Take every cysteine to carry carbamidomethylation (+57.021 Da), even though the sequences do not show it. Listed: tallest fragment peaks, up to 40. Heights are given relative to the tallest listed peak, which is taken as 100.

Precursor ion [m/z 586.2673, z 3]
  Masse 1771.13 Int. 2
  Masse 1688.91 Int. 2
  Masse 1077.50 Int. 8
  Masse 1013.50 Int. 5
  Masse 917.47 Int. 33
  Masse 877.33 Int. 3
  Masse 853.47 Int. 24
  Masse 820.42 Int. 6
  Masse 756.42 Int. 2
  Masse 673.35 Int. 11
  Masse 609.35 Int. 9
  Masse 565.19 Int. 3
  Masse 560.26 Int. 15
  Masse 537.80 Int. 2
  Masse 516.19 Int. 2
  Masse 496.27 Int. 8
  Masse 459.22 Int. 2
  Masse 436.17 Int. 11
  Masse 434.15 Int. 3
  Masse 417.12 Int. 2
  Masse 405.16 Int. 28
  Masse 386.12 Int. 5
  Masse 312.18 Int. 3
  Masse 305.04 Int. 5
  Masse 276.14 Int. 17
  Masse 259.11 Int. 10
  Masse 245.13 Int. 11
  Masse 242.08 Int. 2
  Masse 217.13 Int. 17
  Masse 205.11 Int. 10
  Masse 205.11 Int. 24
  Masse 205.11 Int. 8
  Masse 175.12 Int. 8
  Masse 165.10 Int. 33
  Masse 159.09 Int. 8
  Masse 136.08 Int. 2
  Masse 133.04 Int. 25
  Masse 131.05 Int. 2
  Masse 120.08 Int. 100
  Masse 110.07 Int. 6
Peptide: FQCPFCPFLTM[+15.9949]HR
Posterior probability: 0.99
PTMs: oxidation on M11 | Elemental formula: C79H113N21O19S3 | Error: +6.7 ppm | Intensity explained: 76% | Protein: Zinc finger protein 462 (ZNF462, Q96JM2) | Residues: 439-451 | Residues whose order the peaks leave open: F1-Q2, P4-F5
Fragment annotation: y1 at 175.12, y2 at 312.18, y3 at 459.22, y4 at 560.26, y5 at 673.35, y6 at 820.42, y7 at 917.47, y8 at 1077.50, b2 at 276.14, b3 at 436.17, y4-CH4SO at 496.27, y5-CH4SO at 609.35, y6-CH4SO at 756.42, y7-CH4SO at 853.47, y8-CH4SO at 1013.50, b2-NH3 at 259.11, b4-NH3 at 516.19, int. PF-CO at 217.13, int. PF at 245.13, int. CPF at 405.16, int. CPFC at 565.19, imm(H) at 110.07, imm(F) at 120.08, imm(C(cam)) at 133.04

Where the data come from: Sample from Homo sapiens. The sample: strain: U2OS; material: cells; method: Q Exactive HF; fraction: F5. The digesting enzyme was trypsin. Fragmentation used: HCD.